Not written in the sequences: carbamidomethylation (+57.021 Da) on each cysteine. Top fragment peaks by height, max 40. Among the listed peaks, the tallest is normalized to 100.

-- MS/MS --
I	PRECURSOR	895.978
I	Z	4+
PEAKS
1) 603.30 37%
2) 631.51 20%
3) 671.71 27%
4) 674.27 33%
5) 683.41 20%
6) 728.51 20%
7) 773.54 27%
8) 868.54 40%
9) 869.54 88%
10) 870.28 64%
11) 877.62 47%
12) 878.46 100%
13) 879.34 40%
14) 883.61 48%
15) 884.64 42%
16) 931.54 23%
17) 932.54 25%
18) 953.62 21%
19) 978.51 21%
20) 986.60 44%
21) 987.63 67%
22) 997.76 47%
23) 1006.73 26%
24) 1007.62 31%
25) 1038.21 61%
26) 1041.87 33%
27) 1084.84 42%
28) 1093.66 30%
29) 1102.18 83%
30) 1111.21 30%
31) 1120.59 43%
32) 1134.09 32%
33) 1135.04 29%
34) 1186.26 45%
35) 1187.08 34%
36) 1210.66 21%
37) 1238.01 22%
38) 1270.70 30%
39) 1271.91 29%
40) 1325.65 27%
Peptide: IASHYYITNDTVQTYNQLLK[Label:2H(4)]PTLSEIELFR[Label:13C(6)] 90%
PTMs: a SILAC label on K20 and a heavy SILAC label on R30 | Calculated monoisotopic mass: 3579.8858 Da | Intensity explained: 33% | Bond coverage: 8 of 29 | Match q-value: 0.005 | Source protein: U5 small nuclear ribonucleoprotein 200 kDa helicase (SNRNP200, O75643) | Residues: 987-1016 | Organism: Homo sapiens | Measured neutral mass: 3579.883 Da | Order not shown by the fragments: I1-T8, N9-V12, Y15-Q17, L19-K20, P21-E25, I26-R30
Ion assignments:
| m/z | ion |
|---|---|
| 683.41 | y5 |
| 1210.66 | y10 |
| 728.51 | y12^2+ |
| 987.63 | y16^2+ |
| 1038.21 | y17^2+ |
| 1102.18 | y18^2+ |
| 878.46 | y22^3+ |
| 1006.73 | b17^2+ |
| 1186.26 | b20^2+ |
| 1325.65 | y11-17 |
| 978.51 | y16-18^2+ |
| 931.54 | b8-18 |

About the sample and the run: organism=Homo sapiens. Sample conditions: strain: 293T; material: cell lysate; extract: streptavidin affinity purification. Digestion was done with trypsin. What were the spectra measured on? LTQ Orbitrap Velos. Fragments were measured at unit resolution, so match them within 0.5 m/z.